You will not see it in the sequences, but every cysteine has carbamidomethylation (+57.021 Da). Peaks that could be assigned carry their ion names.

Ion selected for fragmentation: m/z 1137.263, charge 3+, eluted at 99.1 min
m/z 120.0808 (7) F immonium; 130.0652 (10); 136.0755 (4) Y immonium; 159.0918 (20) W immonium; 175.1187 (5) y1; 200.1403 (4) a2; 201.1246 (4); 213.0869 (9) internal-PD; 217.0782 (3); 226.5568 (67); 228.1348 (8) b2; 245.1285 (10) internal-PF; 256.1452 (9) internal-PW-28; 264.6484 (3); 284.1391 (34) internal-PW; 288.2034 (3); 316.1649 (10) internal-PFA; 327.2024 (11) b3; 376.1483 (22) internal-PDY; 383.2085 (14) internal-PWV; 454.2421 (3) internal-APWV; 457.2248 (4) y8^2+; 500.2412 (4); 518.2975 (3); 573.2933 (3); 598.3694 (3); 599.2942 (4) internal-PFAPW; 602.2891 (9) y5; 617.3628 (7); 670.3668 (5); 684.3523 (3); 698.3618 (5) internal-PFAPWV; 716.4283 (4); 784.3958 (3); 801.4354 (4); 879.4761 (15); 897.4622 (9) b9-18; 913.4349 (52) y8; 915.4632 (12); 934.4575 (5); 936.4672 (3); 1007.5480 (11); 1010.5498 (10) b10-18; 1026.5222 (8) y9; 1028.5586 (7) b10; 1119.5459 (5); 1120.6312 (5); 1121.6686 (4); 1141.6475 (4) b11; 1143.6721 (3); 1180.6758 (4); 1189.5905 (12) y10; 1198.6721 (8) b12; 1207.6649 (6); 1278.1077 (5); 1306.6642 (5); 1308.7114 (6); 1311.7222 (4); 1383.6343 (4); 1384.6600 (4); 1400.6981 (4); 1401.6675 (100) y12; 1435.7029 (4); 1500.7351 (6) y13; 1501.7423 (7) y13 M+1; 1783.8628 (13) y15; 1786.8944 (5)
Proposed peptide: NLVLASSETLLGLPFAPWVPDYIPVDENSPR (probable)
Monoisotopic mass: 3408.7606 Da
Matched intensity: 64%
Cleavages seen: 13 of 30
Source protein: NAD-binding protein (FOMPIDRAFT_50484, S8F9A1)
Location: 138-168
Measured neutral mass: 3408.767 Da

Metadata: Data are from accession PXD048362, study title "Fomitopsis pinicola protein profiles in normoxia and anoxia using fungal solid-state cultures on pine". Sampled organism(s): Fomitopsis pinicola. enzyme=trypsin. Which instrument? Orbitrap Exploris 480.